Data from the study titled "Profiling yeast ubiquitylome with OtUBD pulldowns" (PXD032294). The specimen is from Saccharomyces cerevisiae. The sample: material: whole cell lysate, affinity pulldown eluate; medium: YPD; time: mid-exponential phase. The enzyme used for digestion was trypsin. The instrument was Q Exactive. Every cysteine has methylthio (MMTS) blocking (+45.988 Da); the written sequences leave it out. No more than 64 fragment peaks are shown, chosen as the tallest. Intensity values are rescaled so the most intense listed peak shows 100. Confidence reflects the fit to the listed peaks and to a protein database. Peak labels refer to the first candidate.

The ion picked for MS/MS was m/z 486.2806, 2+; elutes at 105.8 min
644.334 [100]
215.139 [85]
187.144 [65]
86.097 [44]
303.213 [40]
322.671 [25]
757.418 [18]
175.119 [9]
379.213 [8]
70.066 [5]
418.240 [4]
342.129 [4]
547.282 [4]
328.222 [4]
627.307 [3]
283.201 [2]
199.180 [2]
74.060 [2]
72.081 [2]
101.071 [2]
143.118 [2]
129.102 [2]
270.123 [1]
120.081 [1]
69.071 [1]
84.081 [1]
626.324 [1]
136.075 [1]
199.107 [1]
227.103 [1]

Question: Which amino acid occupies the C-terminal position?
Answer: Arginine (R).

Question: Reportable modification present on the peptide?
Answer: No.

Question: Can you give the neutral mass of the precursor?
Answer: The calculation (m/z − 1.00728) × 2 returns 970.547 Da.

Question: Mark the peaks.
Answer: 70.066: P immonium | 74.060: a1 | 84.081: K-NH3 immonium | 86.097: L/I immonium | 175.119: y1 | 187.144: a2 | 199.107: internal PE-CO | 215.139: b2 | 227.103: internal PE | 303.213: y2 | 322.671: y5++ | 328.222: b3 | 342.129: internal PED | 379.213: y6++ | 418.240: y3 | 547.282: y4 | 626.324: y5-H2O | 627.307: y5-NH3 | 644.334: y5 | 757.418: y6

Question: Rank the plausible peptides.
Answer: {"TLIPEDKR": "99%"}